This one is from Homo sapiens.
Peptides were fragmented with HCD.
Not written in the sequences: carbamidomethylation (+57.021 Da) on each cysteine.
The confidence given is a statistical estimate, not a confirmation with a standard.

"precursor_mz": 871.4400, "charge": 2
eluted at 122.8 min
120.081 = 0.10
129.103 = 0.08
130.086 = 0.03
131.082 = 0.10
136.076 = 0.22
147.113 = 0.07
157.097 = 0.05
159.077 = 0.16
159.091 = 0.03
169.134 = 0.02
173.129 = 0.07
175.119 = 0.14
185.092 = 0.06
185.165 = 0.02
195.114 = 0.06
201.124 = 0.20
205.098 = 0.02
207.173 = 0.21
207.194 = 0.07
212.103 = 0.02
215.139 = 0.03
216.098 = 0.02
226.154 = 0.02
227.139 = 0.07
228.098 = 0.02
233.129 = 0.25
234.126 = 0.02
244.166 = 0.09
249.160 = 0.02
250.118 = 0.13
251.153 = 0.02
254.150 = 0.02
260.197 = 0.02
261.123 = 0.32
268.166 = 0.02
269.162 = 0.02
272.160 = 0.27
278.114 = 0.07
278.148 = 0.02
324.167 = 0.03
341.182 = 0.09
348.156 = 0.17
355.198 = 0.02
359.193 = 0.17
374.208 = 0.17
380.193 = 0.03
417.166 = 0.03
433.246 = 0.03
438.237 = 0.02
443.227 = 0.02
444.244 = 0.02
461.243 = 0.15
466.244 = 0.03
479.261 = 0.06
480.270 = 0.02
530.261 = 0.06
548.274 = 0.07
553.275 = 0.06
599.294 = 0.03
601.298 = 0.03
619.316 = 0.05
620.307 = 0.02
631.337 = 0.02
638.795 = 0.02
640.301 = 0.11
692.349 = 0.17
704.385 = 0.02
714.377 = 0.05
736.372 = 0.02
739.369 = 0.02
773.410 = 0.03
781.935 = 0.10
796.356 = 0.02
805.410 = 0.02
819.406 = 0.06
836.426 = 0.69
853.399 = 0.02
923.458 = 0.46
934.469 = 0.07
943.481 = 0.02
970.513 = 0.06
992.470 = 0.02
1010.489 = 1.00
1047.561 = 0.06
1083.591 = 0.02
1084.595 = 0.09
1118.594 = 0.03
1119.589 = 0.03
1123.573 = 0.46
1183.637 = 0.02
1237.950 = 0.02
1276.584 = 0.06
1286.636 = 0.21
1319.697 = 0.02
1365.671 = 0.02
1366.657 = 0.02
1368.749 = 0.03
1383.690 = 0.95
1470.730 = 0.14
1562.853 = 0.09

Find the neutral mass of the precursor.
1740.865 Da = 2 × (m/z − 1.00728).

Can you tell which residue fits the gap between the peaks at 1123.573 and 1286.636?
The difference is 163.063, which corresponds to tyrosine (Y), residue mass 163.063.

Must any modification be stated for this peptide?
No.

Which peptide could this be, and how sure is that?
#1 SALSPYLSSPVSSYQR [99%]

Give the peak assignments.
1010.489 -> y9 | 1383.690 -> y12 | 836.426 -> y7 | 1123.573 -> y10 | 923.458 -> y8 | 261.123 -> int PY | 272.160 -> b3 | 233.129 -> int PY-CO | 136.076 -> imm(Y) | 1286.636 -> y11 | 201.124 -> int LS | 359.193 -> b4 | 692.349 -> y12++ | 374.208 -> int PYL | 348.156 -> int SPY | 159.077 -> b2 | 461.243 -> int LSPY | 1470.730 -> y13 | 175.119 -> y1 | 640.301 -> y5 | 131.082 -> a2 | 244.166 -> a3 | 341.182 -> b4-H2O | 548.274 -> int PYLSS | 173.129 -> int LS-CO | 553.275 -> y4 | 819.406 -> y7-NH3 | 185.092 -> int SP | 157.097 -> int SP-CO | 619.316 -> b6 | 714.377 -> b7-H2O | 601.298 -> b6-H2O | 466.244 -> y3 | 992.470 -> y9-H2O | 1365.671 -> y12-H2O | 739.369 -> y6 | 1366.657 -> y12-NH3 | 254.150 -> b3-H2O | 438.237 -> b5-H2O

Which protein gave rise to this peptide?
RNA-binding motif, single-stranded-interacting protein 2 (RBMS2, Q15434), residues 277 to 292.

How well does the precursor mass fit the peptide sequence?
The m/z should be 871.4414 in theory, so the error is -1.6 ppm.

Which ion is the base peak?
That peak, m/z 1010.489, is y9: the last 9 residues (SSPVSSYQR), charge 1+.